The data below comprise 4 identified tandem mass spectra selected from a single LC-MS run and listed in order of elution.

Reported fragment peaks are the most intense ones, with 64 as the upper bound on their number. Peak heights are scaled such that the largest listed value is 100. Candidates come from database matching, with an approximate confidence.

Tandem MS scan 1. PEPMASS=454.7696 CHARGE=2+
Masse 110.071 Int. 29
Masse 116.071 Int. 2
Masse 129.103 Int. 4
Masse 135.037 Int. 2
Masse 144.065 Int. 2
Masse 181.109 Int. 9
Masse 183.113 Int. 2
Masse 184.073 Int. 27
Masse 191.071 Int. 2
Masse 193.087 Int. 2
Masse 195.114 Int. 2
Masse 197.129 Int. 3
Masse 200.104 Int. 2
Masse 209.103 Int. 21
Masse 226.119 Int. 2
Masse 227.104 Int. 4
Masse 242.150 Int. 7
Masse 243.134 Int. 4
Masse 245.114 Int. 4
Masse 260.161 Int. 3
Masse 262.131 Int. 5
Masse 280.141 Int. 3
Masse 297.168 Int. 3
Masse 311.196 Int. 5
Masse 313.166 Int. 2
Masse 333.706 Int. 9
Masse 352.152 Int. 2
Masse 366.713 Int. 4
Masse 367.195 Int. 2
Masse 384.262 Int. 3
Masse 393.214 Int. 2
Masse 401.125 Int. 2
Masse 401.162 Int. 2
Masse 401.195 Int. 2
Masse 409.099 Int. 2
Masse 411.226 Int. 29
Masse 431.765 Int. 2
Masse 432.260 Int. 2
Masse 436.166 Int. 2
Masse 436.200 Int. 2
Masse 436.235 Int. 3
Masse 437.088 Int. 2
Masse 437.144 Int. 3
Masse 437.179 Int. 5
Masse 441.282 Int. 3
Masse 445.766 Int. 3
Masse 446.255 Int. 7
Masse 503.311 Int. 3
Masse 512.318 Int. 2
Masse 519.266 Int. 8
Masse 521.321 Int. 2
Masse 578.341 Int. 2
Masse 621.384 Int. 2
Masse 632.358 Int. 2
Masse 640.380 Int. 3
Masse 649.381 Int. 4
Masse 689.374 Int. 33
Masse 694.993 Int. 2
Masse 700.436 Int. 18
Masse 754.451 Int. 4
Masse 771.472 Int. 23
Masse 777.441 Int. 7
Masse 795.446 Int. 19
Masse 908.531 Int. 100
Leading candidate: HAAKLGAQL
Estimated confidence: 0.99
Modified residues: none
Precursor error: +0.8 ppm
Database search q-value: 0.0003
From protein: Ketosamine-3-kinase (FN3KRP, Q9HA64)
Ion assignments:
Masse 110.071 Int. 29 = immonium H
Masse 116.071 Int. 2 = ?
Masse 129.103 Int. 4 = ?
Masse 135.037 Int. 2 = ?
Masse 144.065 Int. 2 = ?
Masse 181.109 Int. 9 = a2
Masse 183.113 Int. 2 = ?
Masse 184.073 Int. 27 = ?
Masse 191.071 Int. 2 = ?
Masse 193.087 Int. 2 = ?
Masse 195.114 Int. 2 = ?
Masse 197.129 Int. 3 = ?
Masse 200.104 Int. 2 = ?
Masse 209.103 Int. 21 = b2
Masse 226.119 Int. 2 = ?
Masse 227.104 Int. 4 = ?
Masse 242.150 Int. 7 = y2-H2O
Masse 243.134 Int. 4 = y2-NH3
Masse 245.114 Int. 4 = ?
Masse 260.161 Int. 3 = y2
Masse 262.131 Int. 5 = b3-H2O
Masse 280.141 Int. 3 = b3
Masse 297.168 Int. 3 = ?
Masse 311.196 Int. 5 = ?
Masse 313.166 Int. 2 = ?
Masse 333.706 Int. 9 = ?
Masse 352.152 Int. 2 = ?
Masse 366.713 Int. 4 = ?
Masse 367.195 Int. 2 = ?
Masse 384.262 Int. 3 = AAKL internal
Masse 393.214 Int. 2 = ?
Masse 401.125 Int. 2 = ?
Masse 401.162 Int. 2 = ?
Masse 401.195 Int. 2 = ?
Masse 409.099 Int. 2 = ?
Masse 411.226 Int. 29 = ?
Masse 431.765 Int. 2 = ?
Masse 432.260 Int. 2 = ?
Masse 436.166 Int. 2 = ?
Masse 436.200 Int. 2 = ?
Masse 436.235 Int. 3 = ?
Masse 437.088 Int. 2 = ?
Masse 437.144 Int. 3 = ?
Masse 437.179 Int. 5 = ?
Masse 441.282 Int. 3 = ?
Masse 445.766 Int. 3 = prec-H2O++
Masse 446.255 Int. 7 = prec-NH3++
Masse 503.311 Int. 3 = b5-H2O
Masse 512.318 Int. 2 = ?
Masse 519.266 Int. 8 = ?
Masse 521.321 Int. 2 = b5
Masse 578.341 Int. 2 = b6
Masse 621.384 Int. 2 = a7
Masse 632.358 Int. 2 = b7-NH3
Masse 640.380 Int. 3 = ?
Masse 649.381 Int. 4 = b7
Masse 689.374 Int. 33 = ?
Masse 694.993 Int. 2 = ?
Masse 700.436 Int. 18 = y7
Masse 754.451 Int. 4 = y8-NH3
Masse 771.472 Int. 23 = y8
Masse 777.441 Int. 7 = b8
Masse 795.446 Int. 19 = ?
Masse 908.531 Int. 100 = prec

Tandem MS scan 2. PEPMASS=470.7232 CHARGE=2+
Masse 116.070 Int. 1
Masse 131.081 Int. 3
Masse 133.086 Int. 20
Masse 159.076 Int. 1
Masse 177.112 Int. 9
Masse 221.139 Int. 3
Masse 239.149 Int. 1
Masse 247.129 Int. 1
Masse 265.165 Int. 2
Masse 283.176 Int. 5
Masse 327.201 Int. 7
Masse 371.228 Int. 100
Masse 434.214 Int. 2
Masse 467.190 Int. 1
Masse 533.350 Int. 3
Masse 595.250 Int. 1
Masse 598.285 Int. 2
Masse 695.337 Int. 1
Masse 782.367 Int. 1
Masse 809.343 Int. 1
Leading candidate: SASPHDVDL
Estimated confidence: 0.90
Modified residues: none
Precursor error: +2.2 ppm
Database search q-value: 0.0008
From protein: Microtubule-associated protein 1S (MAP1S, Q66K74)
Ion assignments:
Masse 116.070 Int. 1 = ?
Masse 131.081 Int. 3 = a2
Masse 133.086 Int. 20 = ?
Masse 159.076 Int. 1 = b2
Masse 177.112 Int. 9 = ?
Masse 221.139 Int. 3 = ?
Masse 239.149 Int. 1 = ?
Masse 247.129 Int. 1 = y2
Masse 265.165 Int. 2 = ?
Masse 283.176 Int. 5 = ?
Masse 327.201 Int. 7 = ?
Masse 371.228 Int. 100 = ?
Masse 434.214 Int. 2 = ?
Masse 467.190 Int. 1 = ?
Masse 533.350 Int. 3 = ?
Masse 595.250 Int. 1 = b6
Masse 598.285 Int. 2 = y5
Masse 695.337 Int. 1 = y6
Masse 782.367 Int. 1 = y7
Masse 809.343 Int. 1 = b8

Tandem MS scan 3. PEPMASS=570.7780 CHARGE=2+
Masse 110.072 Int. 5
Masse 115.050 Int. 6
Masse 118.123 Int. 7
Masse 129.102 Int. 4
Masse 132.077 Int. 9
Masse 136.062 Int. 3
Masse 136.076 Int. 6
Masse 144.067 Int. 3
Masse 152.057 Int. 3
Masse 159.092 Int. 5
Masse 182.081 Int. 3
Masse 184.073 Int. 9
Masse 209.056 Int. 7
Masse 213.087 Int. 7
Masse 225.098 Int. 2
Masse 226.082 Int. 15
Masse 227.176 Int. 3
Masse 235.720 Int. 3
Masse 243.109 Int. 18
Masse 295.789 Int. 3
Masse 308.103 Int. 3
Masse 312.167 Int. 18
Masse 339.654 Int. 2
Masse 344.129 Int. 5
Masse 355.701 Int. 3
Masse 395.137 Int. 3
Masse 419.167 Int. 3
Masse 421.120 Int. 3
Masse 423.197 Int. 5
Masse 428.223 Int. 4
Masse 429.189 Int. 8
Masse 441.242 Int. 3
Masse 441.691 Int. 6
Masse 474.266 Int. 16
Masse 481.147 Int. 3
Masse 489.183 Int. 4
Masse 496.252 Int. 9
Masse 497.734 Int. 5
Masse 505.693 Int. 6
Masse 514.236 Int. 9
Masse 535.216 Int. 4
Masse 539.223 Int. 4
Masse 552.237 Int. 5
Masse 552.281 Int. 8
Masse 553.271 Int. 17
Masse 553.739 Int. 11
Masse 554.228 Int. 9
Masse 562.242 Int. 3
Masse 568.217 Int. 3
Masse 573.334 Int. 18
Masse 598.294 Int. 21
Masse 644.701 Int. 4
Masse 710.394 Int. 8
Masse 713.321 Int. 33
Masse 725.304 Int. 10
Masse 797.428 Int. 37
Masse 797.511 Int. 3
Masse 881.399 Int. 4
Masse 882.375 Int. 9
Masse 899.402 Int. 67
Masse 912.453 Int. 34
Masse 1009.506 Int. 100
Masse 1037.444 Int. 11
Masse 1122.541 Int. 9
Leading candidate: MPDSHVGREL
Estimated confidence: 0.99
Modified residues: none
Precursor error: +1.8 ppm
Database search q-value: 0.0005
From protein: Rho guanine nucleotide exchange factor 10-like protein (ARHGEF10L, Q9HCE6)
Ion assignments:
Masse 110.072 Int. 5 = immonium H
Masse 115.050 Int. 6 = ?
Masse 118.123 Int. 7 = ?
Masse 129.102 Int. 4 = ?
Masse 132.077 Int. 9 = ?
Masse 136.062 Int. 3 = ?
Masse 136.076 Int. 6 = ?
Masse 144.067 Int. 3 = ?
Masse 152.057 Int. 3 = ?
Masse 159.092 Int. 5 = ?
Masse 182.081 Int. 3 = ?
Masse 184.073 Int. 9 = ?
Masse 209.056 Int. 7 = ?
Masse 213.087 Int. 7 = ?
Masse 225.098 Int. 2 = ?
Masse 226.082 Int. 15 = ?
Masse 227.176 Int. 3 = ?
Masse 235.720 Int. 3 = ?
Masse 243.109 Int. 18 = ?
Masse 295.789 Int. 3 = ?
Masse 308.103 Int. 3 = ?
Masse 312.167 Int. 18 = ?
Masse 339.654 Int. 2 = ?
Masse 344.129 Int. 5 = b3
Masse 355.701 Int. 3 = y6++
Masse 395.137 Int. 3 = ?
Masse 419.167 Int. 3 = ?
Masse 421.120 Int. 3 = ?
Masse 423.197 Int. 5 = ?
Masse 428.223 Int. 4 = ?
Masse 429.189 Int. 8 = ?
Masse 441.242 Int. 3 = ?
Masse 441.691 Int. 6 = ?
Masse 474.266 Int. 16 = y4
Masse 481.147 Int. 3 = ?
Masse 489.183 Int. 4 = ?
Masse 496.252 Int. 9 = y9-H2O++
Masse 497.734 Int. 5 = ?
Masse 505.693 Int. 6 = ?
Masse 514.236 Int. 9 = ?
Masse 535.216 Int. 4 = ?
Masse 539.223 Int. 4 = ?
Masse 552.237 Int. 5 = ?
Masse 552.281 Int. 8 = ?
Masse 553.271 Int. 17 = ?
Masse 553.739 Int. 11 = ?
Masse 554.228 Int. 9 = ?
Masse 562.242 Int. 3 = ?
Masse 568.217 Int. 3 = b5
Masse 573.334 Int. 18 = y5
Masse 598.294 Int. 21 = ?
Masse 644.701 Int. 4 = ?
Masse 710.394 Int. 8 = y6
Masse 713.321 Int. 33 = ?
Masse 725.304 Int. 10 = ?
Masse 797.428 Int. 37 = y7
Masse 797.511 Int. 3 = ?
Masse 881.399 Int. 4 = ?
Masse 882.375 Int. 9 = ?
Masse 899.402 Int. 67 = ?
Masse 912.453 Int. 34 = y8
Masse 1009.506 Int. 100 = y9
Masse 1037.444 Int. 11 = ?
Masse 1122.541 Int. 9 = ?
Likely co-fragmented peptide: NQWDGTQHGV, charge 2, m/z 571.25; its peaks: 243.109 [b2]; 312.167 [y3]; 429.189 [b3]; 598.294 [y6]; 713.321 [y7]; 899.402 [y8]

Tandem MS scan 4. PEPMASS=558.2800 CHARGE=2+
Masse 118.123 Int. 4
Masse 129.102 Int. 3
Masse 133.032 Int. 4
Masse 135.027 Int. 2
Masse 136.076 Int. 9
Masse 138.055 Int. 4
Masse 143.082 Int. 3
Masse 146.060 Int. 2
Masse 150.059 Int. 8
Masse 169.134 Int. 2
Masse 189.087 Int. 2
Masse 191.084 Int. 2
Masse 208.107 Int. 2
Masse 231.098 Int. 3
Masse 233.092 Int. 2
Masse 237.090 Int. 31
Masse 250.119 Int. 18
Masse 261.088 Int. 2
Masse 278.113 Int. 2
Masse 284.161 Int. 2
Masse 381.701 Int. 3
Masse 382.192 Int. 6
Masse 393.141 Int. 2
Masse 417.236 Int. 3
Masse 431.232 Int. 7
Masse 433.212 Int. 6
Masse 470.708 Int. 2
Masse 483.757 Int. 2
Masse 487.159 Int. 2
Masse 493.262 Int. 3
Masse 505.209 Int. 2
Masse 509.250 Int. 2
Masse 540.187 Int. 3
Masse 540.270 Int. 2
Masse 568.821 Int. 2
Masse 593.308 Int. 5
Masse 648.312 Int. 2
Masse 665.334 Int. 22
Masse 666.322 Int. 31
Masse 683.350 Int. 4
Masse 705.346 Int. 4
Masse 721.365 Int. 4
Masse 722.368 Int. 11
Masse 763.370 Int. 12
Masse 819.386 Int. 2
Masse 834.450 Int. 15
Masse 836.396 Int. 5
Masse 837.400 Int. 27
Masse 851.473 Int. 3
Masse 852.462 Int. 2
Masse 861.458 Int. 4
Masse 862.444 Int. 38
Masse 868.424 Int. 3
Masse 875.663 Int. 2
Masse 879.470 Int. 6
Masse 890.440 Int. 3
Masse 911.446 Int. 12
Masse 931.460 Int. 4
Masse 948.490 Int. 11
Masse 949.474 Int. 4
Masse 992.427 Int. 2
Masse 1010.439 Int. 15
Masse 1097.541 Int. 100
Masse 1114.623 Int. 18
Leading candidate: QPVRSDPVSM
Estimated confidence: 0.90
Modified residues: none
Precursor error: +1.2 ppm
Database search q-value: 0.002
From protein: BCAS3 microtubule associated cell migration factor (BCAS3, Q9H6U6)
Ion assignments:
Masse 118.123 Int. 4 = ?
Masse 129.102 Int. 3 = ?
Masse 133.032 Int. 4 = ?
Masse 135.027 Int. 2 = ?
Masse 136.076 Int. 9 = ?
Masse 138.055 Int. 4 = ?
Masse 143.082 Int. 3 = ?
Masse 146.060 Int. 2 = ?
Masse 150.059 Int. 8 = y1
Masse 169.134 Int. 2 = ?
Masse 189.087 Int. 2 = ?
Masse 191.084 Int. 2 = ?
Masse 208.107 Int. 2 = b2-H2O
Masse 231.098 Int. 3 = ?
Masse 233.092 Int. 2 = ?
Masse 237.090 Int. 31 = y2
Masse 250.119 Int. 18 = ?
Masse 261.088 Int. 2 = ?
Masse 278.113 Int. 2 = ?
Masse 284.161 Int. 2 = PVS internal
Masse 381.701 Int. 3 = b7-H2O++
Masse 382.192 Int. 6 = b7-NH3++
Masse 393.141 Int. 2 = ?
Masse 417.236 Int. 3 = ?
Masse 431.232 Int. 7 = b8-H2O++
Masse 433.212 Int. 6 = y4
Masse 470.708 Int. 2 = ?
Masse 483.757 Int. 2 = b9++
Masse 487.159 Int. 2 = ?
Masse 493.262 Int. 3 = ?
Masse 505.209 Int. 2 = ?
Masse 509.250 Int. 2 = ?
Masse 540.187 Int. 3 = ?
Masse 540.270 Int. 2 = ?
Masse 568.821 Int. 2 = ?
Masse 593.308 Int. 5 = ?
Masse 648.312 Int. 2 = ?
Masse 665.334 Int. 22 = b6-H2O
Masse 666.322 Int. 31 = b6-NH3
Masse 683.350 Int. 4 = b6
Masse 705.346 Int. 4 = ?
Masse 721.365 Int. 4 = ?
Masse 722.368 Int. 11 = ?
Masse 763.370 Int. 12 = b7-NH3
Masse 819.386 Int. 2 = ?
Masse 834.450 Int. 15 = ?
Masse 836.396 Int. 5 = ?
Masse 837.400 Int. 27 = ?
Masse 851.473 Int. 3 = a8
Masse 852.462 Int. 2 = ?
Masse 861.458 Int. 4 = b8-H2O
Masse 862.444 Int. 38 = b8-NH3
Masse 868.424 Int. 3 = ?
Masse 875.663 Int. 2 = ?
Masse 879.470 Int. 6 = b8
Masse 890.440 Int. 3 = y8
Masse 911.446 Int. 12 = ?
Masse 931.460 Int. 4 = ?
Masse 948.490 Int. 11 = b9-H2O
Masse 949.474 Int. 4 = b9-NH3
Masse 992.427 Int. 2 = ?
Masse 1010.439 Int. 15 = ?
Masse 1097.541 Int. 100 = ?
Masse 1114.623 Int. 18 = ?

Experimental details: Organism(s): Homo sapiens. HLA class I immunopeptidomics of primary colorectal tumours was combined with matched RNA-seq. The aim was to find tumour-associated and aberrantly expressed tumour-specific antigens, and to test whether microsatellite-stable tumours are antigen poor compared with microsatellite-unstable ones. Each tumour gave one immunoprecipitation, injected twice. Experimental condition: material: primary tumor tissue (rectum); clinical group: rectum adenocarcinoma; extract: HLA class I peptides (W6/32 immunoprecipitation). Which protease was used? None; the peptides were measured undigested. Source instrument: Orbitrap Ascend.